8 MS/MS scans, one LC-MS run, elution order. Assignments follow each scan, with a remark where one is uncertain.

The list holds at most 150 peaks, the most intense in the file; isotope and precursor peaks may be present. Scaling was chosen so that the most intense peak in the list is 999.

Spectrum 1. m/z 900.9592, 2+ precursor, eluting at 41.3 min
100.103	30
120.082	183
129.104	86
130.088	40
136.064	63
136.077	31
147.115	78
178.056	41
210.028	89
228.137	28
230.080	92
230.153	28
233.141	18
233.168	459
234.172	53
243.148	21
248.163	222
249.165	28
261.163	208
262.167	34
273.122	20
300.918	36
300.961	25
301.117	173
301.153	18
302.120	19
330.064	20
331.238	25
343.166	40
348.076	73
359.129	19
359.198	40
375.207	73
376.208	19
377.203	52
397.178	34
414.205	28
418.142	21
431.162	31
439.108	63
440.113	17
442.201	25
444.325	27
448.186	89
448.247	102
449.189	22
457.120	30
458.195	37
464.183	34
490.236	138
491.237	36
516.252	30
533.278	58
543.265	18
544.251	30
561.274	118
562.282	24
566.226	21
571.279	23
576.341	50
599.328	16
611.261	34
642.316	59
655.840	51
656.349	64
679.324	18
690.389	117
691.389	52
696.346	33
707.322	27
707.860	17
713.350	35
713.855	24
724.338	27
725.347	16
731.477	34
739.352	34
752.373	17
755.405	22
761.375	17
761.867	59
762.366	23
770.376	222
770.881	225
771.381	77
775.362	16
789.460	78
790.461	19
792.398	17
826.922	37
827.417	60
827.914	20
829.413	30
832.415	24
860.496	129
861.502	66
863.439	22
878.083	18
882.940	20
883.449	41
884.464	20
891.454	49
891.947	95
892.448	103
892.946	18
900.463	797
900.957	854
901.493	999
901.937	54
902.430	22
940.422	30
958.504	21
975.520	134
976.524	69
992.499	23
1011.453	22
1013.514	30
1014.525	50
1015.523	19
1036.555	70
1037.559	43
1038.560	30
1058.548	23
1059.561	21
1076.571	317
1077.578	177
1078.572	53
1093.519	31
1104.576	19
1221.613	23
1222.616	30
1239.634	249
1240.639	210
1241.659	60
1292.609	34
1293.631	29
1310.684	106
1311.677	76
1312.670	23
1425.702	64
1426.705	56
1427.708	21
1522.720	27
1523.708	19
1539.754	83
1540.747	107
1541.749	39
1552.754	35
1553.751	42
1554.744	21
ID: FINDAYTDAVNKAETK via the M+1 peak
Estimated confidence: 99%
Mods: none | Formula: C79H122N20O28 | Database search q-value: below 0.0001
What each peak is:
  147.115 y(1) +K
  248.163 y(2) +T
  377.203 y(3) +E
  448.247 y(4) +A
  576.341 y(5) +K
  690.389 y(6) +N
  789.460 y(7) +V
  860.496 y(8) +A
  975.520 y(9) +D
  1076.571 y(10) +T
  1239.634 y(11) +Y
  1310.684 y(12) +A
  655.840 y(12)^2+
  1425.702 y(13) +D
  713.350 y(13)^2+
  1539.754 y(14) +N
  770.376 y(14)^2+
  826.922 y(15)^2+ +I
  261.163 b(2) +FI
  375.207 b(3) +N
  490.236 b(4) +D
  561.274 b(5) +A
  724.338 b(6) +Y
  940.422 b(8) +TD
  1011.453 b(9) +A
  1552.754 b(14)
  129.104 y(1)-18
  130.088 y(1)-17
  230.153 y(2)-18
  359.198 y(3)-18
  958.504 y(9)-17
  1058.548 y(10)-18
  1221.613 y(11)-18
  1222.616 y(11)-17
  1522.720 y(14)-17
  761.375 y(14)-18^2+
  761.867 y(14)-17^2+
  243.148 b(2)-18
  543.265 b(5)-18
  544.251 b(5)-17
  707.322 b(6)-17
  233.168 a(2)
  533.278 a(5)
  696.346 a(6)
  891.454 parent-18^2+
  891.947 parent-17^2+
  228.137 internal IN
  230.080 internal ND
  301.117 internal NDA
  343.166 internal IND
  414.205 internal INDA
  464.183 internal NDAY
  120.082 immonium F
  136.077 immonium Y
  234.172 a(2) isotope
  249.165 y(2) isotope
  262.167 b(2) isotope
  302.120 internal NDA isotope
  376.208 b(3) isotope
  491.237 b(4) isotope
  562.282 b(5) isotope
  691.389 y(6) isotope
  713.855 y(13)^2+ isotope
  725.347 b(6) isotope
  762.366 y(14)-17^2+ isotope
  770.881 y(14)^2+ isotope
  771.381 y(14)^2+ 2nd isotope
  790.461 y(7) isotope
  827.417 y(15)^2+ isotope
  827.914 y(15)^2+ 2nd isotope
  861.502 y(8) isotope
  892.448 parent-17^2+ isotope
  892.946 parent-17^2+ 2nd isotope
  976.524 y(9) isotope
  1077.578 y(10) isotope
  1240.639 y(11) isotope
  1311.677 y(12) isotope
  1312.670 y(12) 2nd isotope
  1426.705 y(13) isotope
  1427.708 y(13) 2nd isotope
  1540.747 y(14) isotope
  1541.749 y(14) 2nd isotope
  1553.751 b(14) isotope
  1554.744 b(14) 2nd isotope

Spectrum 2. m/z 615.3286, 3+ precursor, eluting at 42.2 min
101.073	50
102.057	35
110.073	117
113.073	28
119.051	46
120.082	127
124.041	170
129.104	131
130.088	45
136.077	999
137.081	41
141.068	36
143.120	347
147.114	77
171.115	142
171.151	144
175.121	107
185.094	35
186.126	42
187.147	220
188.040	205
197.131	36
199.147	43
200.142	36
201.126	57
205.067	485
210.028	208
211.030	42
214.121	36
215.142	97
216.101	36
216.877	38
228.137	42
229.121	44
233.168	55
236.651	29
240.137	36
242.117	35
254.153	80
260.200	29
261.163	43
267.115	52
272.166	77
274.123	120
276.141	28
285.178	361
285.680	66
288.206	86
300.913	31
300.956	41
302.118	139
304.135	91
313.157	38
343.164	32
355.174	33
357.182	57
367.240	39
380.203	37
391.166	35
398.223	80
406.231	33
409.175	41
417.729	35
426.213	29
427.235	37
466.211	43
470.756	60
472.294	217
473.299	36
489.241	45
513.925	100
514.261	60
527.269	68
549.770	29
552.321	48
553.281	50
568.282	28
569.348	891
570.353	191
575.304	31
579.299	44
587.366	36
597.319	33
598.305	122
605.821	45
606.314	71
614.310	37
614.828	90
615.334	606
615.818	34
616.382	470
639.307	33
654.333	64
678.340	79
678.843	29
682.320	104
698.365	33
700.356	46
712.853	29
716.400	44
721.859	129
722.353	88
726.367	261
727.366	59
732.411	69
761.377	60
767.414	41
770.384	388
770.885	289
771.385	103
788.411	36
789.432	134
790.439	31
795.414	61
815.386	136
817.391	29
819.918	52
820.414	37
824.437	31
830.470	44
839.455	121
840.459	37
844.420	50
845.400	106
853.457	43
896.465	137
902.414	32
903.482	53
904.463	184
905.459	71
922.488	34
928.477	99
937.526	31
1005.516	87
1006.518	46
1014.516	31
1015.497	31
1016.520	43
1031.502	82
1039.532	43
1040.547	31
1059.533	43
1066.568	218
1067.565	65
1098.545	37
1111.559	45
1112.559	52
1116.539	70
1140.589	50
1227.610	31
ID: FIHEAQITN(deam)GYPPTVR
Estimated confidence: 85%
Mods: deamidation on N9 | Formula: C84H126N22O25 | Error: +20.3 ppm
What each peak is:
  175.121 y(1) +R
  472.294 y(4) +PTV
  236.651 y(4)^2+
  569.348 y(5) +P
  285.178 y(5)^2+
  732.411 y(6) +Y
  789.432 y(7) +G
  904.463 y(8) +N(deam)
  1005.516 y(9) +T
  261.163 b(2) +FI
  398.223 b(3) +H
  527.269 b(4) +E
  598.305 b(5) +A
  726.367 b(6) +Q
  839.455 b(7) +I
  470.756 b(8)^2+ +T
  1112.559 b(10) +N(deam)G
  228.137 y(4)-17^2+
  552.321 y(5)-17
  355.174 b(6)-17^2+
  922.488 b(8)-18
  233.168 a(2)
  466.211 internal HEAQ
  101.073 immonium Q
  102.057 immonium E
  110.073 immonium H
  120.082 immonium F
  136.077 immonium Y
  137.081 immonium Y isotope
  285.680 y(5)^2+ isotope
  473.299 y(4) isotope
  570.353 y(5) isotope
  727.366 b(6) isotope
  790.439 y(7) isotope
  840.459 b(7) isotope
  905.459 y(8) isotope
  1006.518 y(9) isotope

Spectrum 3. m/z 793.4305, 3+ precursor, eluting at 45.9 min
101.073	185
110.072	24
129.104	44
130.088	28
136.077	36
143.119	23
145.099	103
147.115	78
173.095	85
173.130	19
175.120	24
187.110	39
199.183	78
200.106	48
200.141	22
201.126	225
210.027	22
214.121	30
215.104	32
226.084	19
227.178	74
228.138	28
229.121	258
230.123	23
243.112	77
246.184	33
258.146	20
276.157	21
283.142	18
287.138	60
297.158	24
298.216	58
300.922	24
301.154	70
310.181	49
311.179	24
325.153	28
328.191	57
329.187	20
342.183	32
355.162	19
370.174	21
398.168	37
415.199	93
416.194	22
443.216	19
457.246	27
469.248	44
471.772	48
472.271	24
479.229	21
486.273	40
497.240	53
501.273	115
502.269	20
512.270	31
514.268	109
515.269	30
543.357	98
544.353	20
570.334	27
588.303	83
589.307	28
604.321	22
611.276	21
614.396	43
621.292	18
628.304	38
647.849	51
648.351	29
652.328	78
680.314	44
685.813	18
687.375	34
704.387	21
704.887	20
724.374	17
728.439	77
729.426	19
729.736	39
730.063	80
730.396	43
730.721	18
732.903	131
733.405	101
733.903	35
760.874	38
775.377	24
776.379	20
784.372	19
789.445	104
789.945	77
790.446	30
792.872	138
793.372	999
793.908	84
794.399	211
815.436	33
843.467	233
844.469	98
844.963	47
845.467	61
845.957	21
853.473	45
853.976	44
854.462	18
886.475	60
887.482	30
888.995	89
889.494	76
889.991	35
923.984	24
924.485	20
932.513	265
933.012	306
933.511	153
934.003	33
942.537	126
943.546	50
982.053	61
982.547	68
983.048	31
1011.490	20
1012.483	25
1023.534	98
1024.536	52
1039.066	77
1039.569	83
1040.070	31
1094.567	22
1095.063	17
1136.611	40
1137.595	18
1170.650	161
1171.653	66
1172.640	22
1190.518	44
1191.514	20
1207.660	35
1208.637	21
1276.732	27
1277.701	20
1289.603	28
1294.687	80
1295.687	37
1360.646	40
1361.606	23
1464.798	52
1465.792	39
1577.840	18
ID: TAQNVSAQLGISAIHAQVSPQEK via the M+1 peak
Estimated confidence: 99%
Mods: none | Formula: C101H169N31O35 | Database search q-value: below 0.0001
What each peak is:
  147.115 y(1) +K
  276.157 y(2) +E
  501.273 y(4) +PQ
  588.303 y(5) +S
  687.375 y(6) +V
  815.436 y(7) +Q
  886.475 y(8) +A
  1023.534 y(9) +H
  512.270 y(9)^2+
  1136.611 y(10) +I
  1207.660 y(11) +A
  1294.687 y(12) +S
  647.849 y(12)^2+
  704.387 y(13)^2+ +I
  1464.798 y(14) +G
  732.903 y(14)^2+
  789.445 y(15)^2+ +L
  853.473 y(16)^2+ +Q
  888.995 y(17)^2+ +A
  932.513 y(18)^2+ +S
  982.053 y(19)^2+ +V
  1039.066 y(20)^2+ +N
  173.095 b(2) +TA
  301.154 b(3) +Q
  415.199 b(4) +N
  514.268 b(5) +V
  129.104 y(1)-18
  130.088 y(1)-17
  258.146 y(2)-18
  283.142 b(3)-18
  398.168 b(4)-17
  497.240 b(5)-17
  145.099 a(2)
  486.273 a(5)
  173.130 internal IS-28
  187.110 internal VS
  200.106 internal AQ
  200.141 internal QV-28
  201.126 internal IS
  214.121 internal NV
  228.138 internal QV
  243.112 internal QN
  287.138 internal SAQ
  329.187 internal GISA
  342.183 internal QNV
  101.073 immonium Q
  110.072 immonium H
  515.269 b(5) isotope
  589.307 y(5) isotope
  648.351 y(12)^2+ isotope
  704.887 y(13)^2+ isotope
  733.405 y(14)^2+ isotope
  733.903 y(14)^2+ 2nd isotope
  789.945 y(15)^2+ isotope
  790.446 y(15)^2+ 2nd isotope
  853.976 y(16)^2+ isotope
  887.482 y(8) isotope
  889.494 y(17)^2+ isotope
  889.991 y(17)^2+ 2nd isotope
  933.012 y(18)^2+ isotope
  933.511 y(18)^2+ 2nd isotope
  982.547 y(19)^2+ isotope
  983.048 y(19)^2+ 2nd isotope
  1024.536 y(9) isotope
  1039.569 y(20)^2+ isotope
  1040.070 y(20)^2+ 2nd isotope
  1295.687 y(12) isotope
  1465.792 y(14) isotope

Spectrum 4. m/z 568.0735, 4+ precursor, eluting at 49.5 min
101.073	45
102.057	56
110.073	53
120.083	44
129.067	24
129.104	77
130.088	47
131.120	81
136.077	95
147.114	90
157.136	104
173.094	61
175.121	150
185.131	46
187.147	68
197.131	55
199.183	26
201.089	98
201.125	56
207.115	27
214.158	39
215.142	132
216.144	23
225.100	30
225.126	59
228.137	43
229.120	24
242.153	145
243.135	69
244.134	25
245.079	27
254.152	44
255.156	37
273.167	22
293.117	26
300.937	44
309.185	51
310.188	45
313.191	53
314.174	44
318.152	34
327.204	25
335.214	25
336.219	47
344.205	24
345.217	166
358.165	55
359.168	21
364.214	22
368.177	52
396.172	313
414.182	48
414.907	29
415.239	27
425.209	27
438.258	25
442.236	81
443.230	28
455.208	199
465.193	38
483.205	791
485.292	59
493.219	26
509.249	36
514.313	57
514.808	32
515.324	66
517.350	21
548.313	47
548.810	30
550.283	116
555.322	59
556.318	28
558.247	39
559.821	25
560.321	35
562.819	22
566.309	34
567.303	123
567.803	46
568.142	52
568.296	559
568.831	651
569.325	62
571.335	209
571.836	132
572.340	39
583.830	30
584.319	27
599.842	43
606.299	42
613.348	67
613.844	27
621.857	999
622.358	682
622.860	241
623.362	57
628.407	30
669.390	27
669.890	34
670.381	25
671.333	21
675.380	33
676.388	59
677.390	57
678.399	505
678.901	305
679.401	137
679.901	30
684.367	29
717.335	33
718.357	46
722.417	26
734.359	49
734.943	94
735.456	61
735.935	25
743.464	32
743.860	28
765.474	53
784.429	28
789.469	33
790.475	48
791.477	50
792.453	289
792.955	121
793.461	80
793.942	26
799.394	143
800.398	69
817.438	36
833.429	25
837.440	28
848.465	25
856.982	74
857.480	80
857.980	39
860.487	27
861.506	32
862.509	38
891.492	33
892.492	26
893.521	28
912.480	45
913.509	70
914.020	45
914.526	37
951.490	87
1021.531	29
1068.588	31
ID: LQAELEDLITNQRPEITKR via the M+2 peak
Estimated confidence: 99%
Mods: none | Formula: C97H167N29O33 | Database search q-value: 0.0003
What each peak is:
  175.121 y(1) +R
  517.350 y(4) +ITK
  514.313 y(8)^2+
  571.335 y(9)^2+ +N
  621.857 y(10)^2+ +T
  414.907 y(10)^3+
  678.399 y(11)^2+ +I
  734.943 y(12)^2+ +L
  792.453 y(13)^2+ +D
  856.982 y(14)^2+ +E
  242.153 b(2) +LQ
  313.191 b(3) +A
  442.236 b(4) +E
  555.322 b(5) +L
  684.367 b(6) +E
  799.394 b(7) +D
  912.480 b(8) +L
  562.819 y(9)-17^2+
  613.348 y(10)-17^2+
  669.390 y(11)-18^2+
  669.890 y(11)-17^2+
  848.465 y(14)-17^2+
  1068.588 y(18)-18^2+
  225.126 b(2)-17
  425.209 b(4)-17
  214.158 a(2)
  173.094 internal AE-28
  187.147 internal IT-28
  197.131 internal IT-18
  201.089 internal AE
  201.125 internal DL-28
  215.142 internal IT
  229.120 internal DL
  243.135 internal EL
  245.079 internal ED
  314.174 internal AEL
  358.165 internal LED
  101.073 immonium Q
  102.057 immonium E
  216.144 internal IT isotope
  359.168 internal LED isotope
  415.239 y(10)^3+ isotope
  571.836 y(9)^2+ isotope
  572.340 y(9)^2+ 2nd isotope
  613.844 y(10)-17^2+ isotope
  622.358 y(10)^2+ isotope
  622.860 y(10)^2+ 2nd isotope
  623.362 y(10)^2+ 3rd isotope
  678.901 y(11)^2+ isotope
  679.401 y(11)^2+ 2nd isotope
  679.901 y(11)^2+ 3rd isotope
  792.955 y(13)^2+ isotope
  793.461 y(13)^2+ 2nd isotope
  800.398 b(7) isotope
  857.480 y(14)^2+ isotope
  857.980 y(14)^2+ 2nd isotope

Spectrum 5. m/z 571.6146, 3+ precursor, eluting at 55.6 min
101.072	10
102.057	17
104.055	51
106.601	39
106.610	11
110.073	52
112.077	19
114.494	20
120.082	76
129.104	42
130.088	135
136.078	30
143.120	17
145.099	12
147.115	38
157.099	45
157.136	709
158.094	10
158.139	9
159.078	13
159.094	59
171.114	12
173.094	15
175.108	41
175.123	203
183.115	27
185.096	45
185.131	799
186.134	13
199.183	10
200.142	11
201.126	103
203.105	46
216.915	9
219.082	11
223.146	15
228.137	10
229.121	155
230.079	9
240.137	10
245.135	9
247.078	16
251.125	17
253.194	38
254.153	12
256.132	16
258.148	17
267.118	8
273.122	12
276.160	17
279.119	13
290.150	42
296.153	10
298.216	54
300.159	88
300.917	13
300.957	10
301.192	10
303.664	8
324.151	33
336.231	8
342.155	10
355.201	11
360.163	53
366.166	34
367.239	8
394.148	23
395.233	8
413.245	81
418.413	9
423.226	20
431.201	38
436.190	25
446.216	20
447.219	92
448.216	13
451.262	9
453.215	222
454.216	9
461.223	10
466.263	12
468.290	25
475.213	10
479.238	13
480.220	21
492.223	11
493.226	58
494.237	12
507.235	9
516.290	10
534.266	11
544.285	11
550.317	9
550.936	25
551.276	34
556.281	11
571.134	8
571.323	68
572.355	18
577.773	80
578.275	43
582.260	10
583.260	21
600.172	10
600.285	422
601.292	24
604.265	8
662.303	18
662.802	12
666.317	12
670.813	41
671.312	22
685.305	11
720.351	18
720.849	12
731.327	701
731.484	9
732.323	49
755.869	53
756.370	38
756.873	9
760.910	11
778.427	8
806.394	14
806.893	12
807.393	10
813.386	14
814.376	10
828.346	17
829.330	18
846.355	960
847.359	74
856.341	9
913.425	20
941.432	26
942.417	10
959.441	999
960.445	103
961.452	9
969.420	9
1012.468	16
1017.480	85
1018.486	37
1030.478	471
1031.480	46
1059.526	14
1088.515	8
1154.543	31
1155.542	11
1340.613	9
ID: TTAVWHGFFDQFEK
Estimated confidence: 90%
Mods: none | Formula: C82H109N19O22 | Error: +13.1 ppm | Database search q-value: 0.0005
What each peak is:
  147.115 y(1) +K
  276.160 y(2) +E
  423.226 y(3) +F
  666.317 y(5) +DQ
  813.386 y(6) +F
  1017.480 y(8) +GF
  1154.543 y(9) +H
  577.773 y(9)^2+
  1340.613 y(10) +W
  670.813 y(10)^2+
  720.351 y(11)^2+ +V
  755.869 y(12)^2+ +A
  806.394 y(13)^2+ +T
  203.105 b(2) +TT
  129.104 y(1)-18
  130.088 y(1)-17
  258.148 y(2)-18
  534.266 y(4)-17
  662.303 y(10)-17^2+
  185.096 b(2)-18
  256.132 b(3)-18
  355.201 b(4)-18
  175.108 a(2)
  101.072 immonium Q
  102.057 immonium E
  110.073 immonium H
  120.082 immonium F
  159.094 immonium W
  578.275 y(9)^2+ isotope
  662.802 y(10)-17^2+ isotope
  671.312 y(10)^2+ isotope
  720.849 y(11)^2+ isotope
  756.370 y(12)^2+ isotope
  756.873 y(12)^2+ 2nd isotope
  806.893 y(13)^2+ isotope
  807.393 y(13)^2+ 2nd isotope
  1018.486 y(8) isotope
  1155.542 y(9) isotope

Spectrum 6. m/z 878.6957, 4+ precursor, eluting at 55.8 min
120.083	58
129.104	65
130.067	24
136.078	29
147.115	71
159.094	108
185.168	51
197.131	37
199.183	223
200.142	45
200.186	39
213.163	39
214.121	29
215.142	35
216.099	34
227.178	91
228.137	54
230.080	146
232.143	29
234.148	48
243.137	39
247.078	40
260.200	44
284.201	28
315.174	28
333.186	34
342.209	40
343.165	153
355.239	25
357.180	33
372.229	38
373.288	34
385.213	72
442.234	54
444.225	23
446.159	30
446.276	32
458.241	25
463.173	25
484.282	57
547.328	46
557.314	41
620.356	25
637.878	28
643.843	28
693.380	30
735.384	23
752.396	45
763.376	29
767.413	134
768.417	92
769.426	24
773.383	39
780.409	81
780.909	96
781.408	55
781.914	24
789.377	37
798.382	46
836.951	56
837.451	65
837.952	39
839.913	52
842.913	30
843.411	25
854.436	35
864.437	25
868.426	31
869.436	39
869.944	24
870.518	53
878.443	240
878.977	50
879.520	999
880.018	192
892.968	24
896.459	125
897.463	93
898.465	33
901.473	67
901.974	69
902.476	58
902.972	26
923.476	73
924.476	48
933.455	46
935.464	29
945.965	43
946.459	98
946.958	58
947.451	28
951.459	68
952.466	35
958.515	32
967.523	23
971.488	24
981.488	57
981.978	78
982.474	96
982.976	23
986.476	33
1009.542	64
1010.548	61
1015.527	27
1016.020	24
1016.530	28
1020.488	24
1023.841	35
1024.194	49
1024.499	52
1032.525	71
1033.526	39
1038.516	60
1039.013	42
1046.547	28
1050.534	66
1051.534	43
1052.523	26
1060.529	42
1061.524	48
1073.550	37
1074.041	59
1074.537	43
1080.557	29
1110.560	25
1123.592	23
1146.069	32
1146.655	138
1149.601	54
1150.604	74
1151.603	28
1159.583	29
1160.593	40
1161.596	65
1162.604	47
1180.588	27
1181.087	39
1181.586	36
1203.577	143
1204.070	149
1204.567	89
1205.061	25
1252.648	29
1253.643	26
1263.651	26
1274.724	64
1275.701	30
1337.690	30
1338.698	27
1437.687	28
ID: AVAQHIDESVVNTDDIELGDLTIHPQAYMVSK via the M+3 peak
Estimated confidence: 90%
Mods: none | Formula: C152H242N40O53S | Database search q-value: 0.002
What each peak is:
  147.115 y(1) +K
  234.148 y(2) +S
  923.476 y(8)
  1060.529 y(9) +H
  780.409 y(14)^2+
  836.951 y(15)^2+ +L
  901.473 y(16)^2+ +E
  1015.527 y(18)^2+ +DI
  1180.588 y(21)^2+ +NTD
  620.356 b(6)
  735.384 b(7) +D
  864.437 b(8) +E
  951.459 b(9) +S
  1050.534 b(10) +V
  1149.601 b(11) +V
  1263.651 b(12) +N
  1061.524 b(20)^2+
  129.104 y(1)-18
  892.968 y(16)-17^2+
  933.455 b(9)-18
  1032.525 b(10)-18
  789.377 b(15)-17^2+
  1159.583 b(22)-18^2+
  136.078 immonium Y
  780.909 y(14)^2+ isotope
  781.408 y(14)^2+ 2nd isotope
  781.914 y(14)^2+ 3rd isotope
  837.451 y(15)^2+ isotope
  837.952 y(15)^2+ 2nd isotope
  901.974 y(16)^2+ isotope
  902.476 y(16)^2+ 2nd isotope
  902.972 y(16)^2+ 3rd isotope
  924.476 y(8) isotope
  952.466 b(9) isotope
  1016.020 y(18)^2+ isotope
  1016.530 y(18)^2+ 2nd isotope
  1033.526 b(10)-18 isotope
  1051.534 b(10) isotope
  1150.604 b(11) isotope
  1151.603 b(11) 2nd isotope
  1181.087 y(21)^2+ isotope
  1181.586 y(21)^2+ 2nd isotope

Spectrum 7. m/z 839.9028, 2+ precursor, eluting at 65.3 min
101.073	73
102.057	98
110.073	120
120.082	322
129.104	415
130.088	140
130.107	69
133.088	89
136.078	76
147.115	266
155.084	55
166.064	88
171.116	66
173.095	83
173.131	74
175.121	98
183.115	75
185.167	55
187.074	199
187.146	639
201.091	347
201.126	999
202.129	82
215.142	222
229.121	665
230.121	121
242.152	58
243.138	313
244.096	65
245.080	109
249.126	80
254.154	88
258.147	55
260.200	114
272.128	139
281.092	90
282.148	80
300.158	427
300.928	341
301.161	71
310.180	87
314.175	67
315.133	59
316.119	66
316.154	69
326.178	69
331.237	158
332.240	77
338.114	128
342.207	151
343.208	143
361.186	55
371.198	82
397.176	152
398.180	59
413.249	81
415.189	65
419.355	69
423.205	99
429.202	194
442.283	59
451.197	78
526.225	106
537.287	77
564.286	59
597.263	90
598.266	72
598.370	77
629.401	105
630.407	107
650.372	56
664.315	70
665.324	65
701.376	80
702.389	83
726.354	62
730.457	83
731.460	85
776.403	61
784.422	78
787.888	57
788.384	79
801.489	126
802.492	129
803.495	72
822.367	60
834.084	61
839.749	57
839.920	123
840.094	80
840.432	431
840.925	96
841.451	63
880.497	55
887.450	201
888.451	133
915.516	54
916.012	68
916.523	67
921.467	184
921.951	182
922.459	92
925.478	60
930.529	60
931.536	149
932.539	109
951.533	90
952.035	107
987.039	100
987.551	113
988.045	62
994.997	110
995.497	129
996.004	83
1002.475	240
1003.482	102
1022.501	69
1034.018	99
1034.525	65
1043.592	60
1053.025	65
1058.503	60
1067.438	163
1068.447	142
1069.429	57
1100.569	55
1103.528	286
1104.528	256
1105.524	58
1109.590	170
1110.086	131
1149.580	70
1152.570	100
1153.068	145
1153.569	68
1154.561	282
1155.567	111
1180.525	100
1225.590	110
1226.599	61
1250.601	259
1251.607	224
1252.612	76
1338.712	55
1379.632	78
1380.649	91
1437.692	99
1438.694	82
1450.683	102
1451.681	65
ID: DIAEFTDWN(-nh3)WSALK
Estimated confidence: 70%
What each peak is:
  147.115 y(1) +K
  260.200 y(2) +L
  331.237 y(3) +A
  701.376 y(6) +N(-nh3)WS
  887.450 y(7) +W
  1002.475 y(8) +D
  1103.528 y(9) +T
  1250.601 y(10) +F
  1379.632 y(11) +E
  1450.683 y(12) +A
  229.121 b(2) +DI
  300.158 b(3) +A
  429.202 b(4) +E
  129.104 y(1)-18
  130.088 y(1)-17
  282.148 b(3)-18
  201.126 a(2)
  314.175 internal IAE
  102.057 immonium E
  120.082 immonium F
  130.107 y(1)-18 isotope
  202.129 a(2) isotope
  301.161 b(3) isotope
  332.240 y(3) isotope
  888.451 y(7) isotope
  1003.482 y(8) isotope
  1104.528 y(9) isotope
  1105.524 y(9) 2nd isotope
  1251.607 y(10) isotope
  1252.612 y(10) 2nd isotope
  1451.681 y(12) isotope

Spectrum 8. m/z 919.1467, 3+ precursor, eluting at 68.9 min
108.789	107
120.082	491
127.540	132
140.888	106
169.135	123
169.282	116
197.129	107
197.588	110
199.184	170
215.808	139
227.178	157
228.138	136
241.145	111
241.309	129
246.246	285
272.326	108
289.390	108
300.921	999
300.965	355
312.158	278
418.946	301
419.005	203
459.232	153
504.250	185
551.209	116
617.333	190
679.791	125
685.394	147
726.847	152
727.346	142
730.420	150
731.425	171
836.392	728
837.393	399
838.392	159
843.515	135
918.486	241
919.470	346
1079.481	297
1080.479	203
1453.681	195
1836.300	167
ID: LIFNEILPVDFPYINEPSEDNFK via the M+2 peak
Estimated confidence: 90%
Mods: none | Formula: C130H189N27O39 | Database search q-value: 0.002
What each peak is:
  836.392 y(7)
  1079.481 y(9) +NE
  726.847 y(12)^2+ +PYI
  227.178 b(2) +LI
  617.333 b(5) +FNE
  730.420 b(6) +I
  843.515 b(7) +L
  199.184 a(2)
  312.158 internal PVD
  459.232 internal PVDF
  504.250 internal IFNE
  120.082 immonium F
  727.346 y(12)^2+ isotope
  731.425 b(6) isotope
  837.393 y(7) isotope
  838.392 y(7) 2nd isotope
  1080.479 y(9) isotope

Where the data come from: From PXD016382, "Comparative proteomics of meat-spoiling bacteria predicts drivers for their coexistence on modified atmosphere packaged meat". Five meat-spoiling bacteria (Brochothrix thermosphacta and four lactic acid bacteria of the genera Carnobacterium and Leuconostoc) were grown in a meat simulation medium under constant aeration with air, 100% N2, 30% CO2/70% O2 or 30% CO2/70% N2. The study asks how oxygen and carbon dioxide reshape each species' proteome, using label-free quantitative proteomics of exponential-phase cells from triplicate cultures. Sample conditions: material: bacterial cells; medium: meat simulation medium; time: exponential growth phase. Protease used: trypsin. Which instrument and fragmentation? Q Exactive HF-X and HCD.